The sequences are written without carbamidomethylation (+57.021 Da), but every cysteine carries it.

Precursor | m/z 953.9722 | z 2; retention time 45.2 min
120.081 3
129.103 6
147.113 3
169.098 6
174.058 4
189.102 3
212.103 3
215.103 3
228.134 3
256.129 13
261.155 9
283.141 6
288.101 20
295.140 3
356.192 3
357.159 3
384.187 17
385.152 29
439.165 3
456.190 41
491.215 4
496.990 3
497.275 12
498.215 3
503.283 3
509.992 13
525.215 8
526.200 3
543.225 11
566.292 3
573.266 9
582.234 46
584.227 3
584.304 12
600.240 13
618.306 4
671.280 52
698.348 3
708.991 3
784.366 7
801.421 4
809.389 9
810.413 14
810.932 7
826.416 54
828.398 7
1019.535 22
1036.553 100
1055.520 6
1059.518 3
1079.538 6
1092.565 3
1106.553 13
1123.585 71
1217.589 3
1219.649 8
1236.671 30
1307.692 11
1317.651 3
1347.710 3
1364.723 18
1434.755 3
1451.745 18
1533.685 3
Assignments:
mz,ion
573.266,y6
826.416,y8 +PR
1036.553,y10 +PL
1123.585,y11 +S
1236.671,y12 +L
1307.692,y13 +A
1364.723,y14 +G
1451.745,y15 +S
174.058,b1 +(ac)-M
288.101,b2 +N
385.152,b3 +P
456.190,b4 +A
543.225,b5 +S
600.240,b6 +G
671.280,b7 +A
784.366,b8 +L
809.389,y8-NH3
1019.535,y10-NH3
1106.553,y11-NH3
1219.649,y12-NH3
1347.710,y14-NH3
801.421,y17-H2O++
439.165,b4-NH3
525.215,b5-H2O
526.200,b5-NH3
582.234,b6-H2O
1317.651,b13-NH3
357.159,a3
169.098,internal PA
212.103,internal NP
256.129,internal PAS
283.141,internal NPA
384.187,internal PASGA
497.275,internal PASGAL
Rank 1: (ac)-MNPASGALSPLPRPNGTAN
Estimated probability: 0.99
Modifications: acetylation on the N-terminus; Elemental formula: C80H131N25O27S; Protein: AMMECR1-like protein (AMMECR1L, Q6DCA0); Protein positions: 79-97; Protein's organism: Homo sapiens; Precursor neutral mass: 1905.930 Da; Residues the ladder does not order: P10-L11, P12-R13, P14-N19

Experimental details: Source organism: Homo sapiens. The fragmentation method was HCD.